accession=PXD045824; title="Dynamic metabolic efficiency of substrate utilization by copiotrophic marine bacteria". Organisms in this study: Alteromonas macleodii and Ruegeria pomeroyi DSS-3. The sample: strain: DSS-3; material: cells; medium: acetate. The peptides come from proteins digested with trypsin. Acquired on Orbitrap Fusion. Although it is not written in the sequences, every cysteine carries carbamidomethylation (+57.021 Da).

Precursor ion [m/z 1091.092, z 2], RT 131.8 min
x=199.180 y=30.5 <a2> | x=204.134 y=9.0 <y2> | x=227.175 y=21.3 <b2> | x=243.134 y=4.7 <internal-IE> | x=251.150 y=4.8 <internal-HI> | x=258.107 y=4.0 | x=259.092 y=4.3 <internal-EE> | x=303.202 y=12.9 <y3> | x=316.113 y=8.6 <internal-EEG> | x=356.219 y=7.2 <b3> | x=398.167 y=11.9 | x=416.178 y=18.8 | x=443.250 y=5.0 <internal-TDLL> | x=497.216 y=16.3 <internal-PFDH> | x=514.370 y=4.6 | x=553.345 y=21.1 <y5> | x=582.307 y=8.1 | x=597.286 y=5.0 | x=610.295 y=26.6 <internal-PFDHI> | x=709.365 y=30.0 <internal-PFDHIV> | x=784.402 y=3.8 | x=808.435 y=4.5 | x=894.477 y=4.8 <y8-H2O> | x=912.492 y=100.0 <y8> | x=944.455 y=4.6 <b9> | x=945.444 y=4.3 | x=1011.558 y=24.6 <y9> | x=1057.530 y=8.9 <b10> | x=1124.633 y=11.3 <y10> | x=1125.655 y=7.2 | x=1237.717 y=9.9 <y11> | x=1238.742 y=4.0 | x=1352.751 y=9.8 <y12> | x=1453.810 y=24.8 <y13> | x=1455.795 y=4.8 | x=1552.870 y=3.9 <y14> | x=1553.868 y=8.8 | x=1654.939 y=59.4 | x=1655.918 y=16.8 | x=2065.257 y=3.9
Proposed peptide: LIEEGSVTDLLVPFDHIVGK, secure
Molecular formula: C100H161N23O31; From protein: DNA-directed RNA polymerase subunit beta (rpoB, Q5LMQ5); Location: 286-305; Species: Ruegeria pomeroyi; Precursor neutral mass: 2180.169 Da